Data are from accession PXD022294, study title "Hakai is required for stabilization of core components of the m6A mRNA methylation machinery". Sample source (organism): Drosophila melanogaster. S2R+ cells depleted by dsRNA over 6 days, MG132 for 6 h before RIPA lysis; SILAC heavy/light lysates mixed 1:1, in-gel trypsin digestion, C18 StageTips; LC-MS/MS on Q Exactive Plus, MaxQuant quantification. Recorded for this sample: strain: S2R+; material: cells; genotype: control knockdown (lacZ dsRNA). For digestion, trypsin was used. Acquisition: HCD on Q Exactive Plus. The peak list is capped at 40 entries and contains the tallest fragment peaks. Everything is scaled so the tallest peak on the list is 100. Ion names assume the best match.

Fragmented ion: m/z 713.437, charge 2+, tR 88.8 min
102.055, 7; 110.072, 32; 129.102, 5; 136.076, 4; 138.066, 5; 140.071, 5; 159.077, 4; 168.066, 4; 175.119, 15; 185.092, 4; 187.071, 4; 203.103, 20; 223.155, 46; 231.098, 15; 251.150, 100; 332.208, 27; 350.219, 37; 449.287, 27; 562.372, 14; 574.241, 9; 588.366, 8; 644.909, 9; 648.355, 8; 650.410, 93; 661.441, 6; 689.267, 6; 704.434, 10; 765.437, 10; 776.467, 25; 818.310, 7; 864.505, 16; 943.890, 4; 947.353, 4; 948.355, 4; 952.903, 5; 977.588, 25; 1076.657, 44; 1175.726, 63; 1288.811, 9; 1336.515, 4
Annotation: 110.072 is immonium H, 175.119 is y1, 223.155 is a2, 251.150 is b2, 332.208 is b3-H2O, 350.219 is b3, 449.287 is b4, 562.372 is b5, 588.366 is y10 2+, 644.909 is y11 2+, 650.410 is y5, 661.441 is b6, 704.434 is precursor-H2O 2+, 765.437 is y6, 776.467 is b7, 864.505 is y7, 977.588 is y8, 1076.657 is y9, 1175.726 is y10, 1288.811 is y11
Interpretation: HLVVIVDPHIKR
Probability correct: 0.99
Other possibilities: -
Modifications: none
Calculated mass: 1424.8616 Da
Bond coverage: 8 of 11
Protein's organism: Drosophila melanogaster
Observed mass: 1424.859 Da
Residues the ladder does not order: P8-K11
Likely co-fragmented peptide: TEGQFHVTTGEEEDC[Nethylmaleimide]GNR (3+, m/z 711.96): 231.098 is b2, 574.241 is y4, 689.267 is y5, 818.310 is y6, 947.353 is y7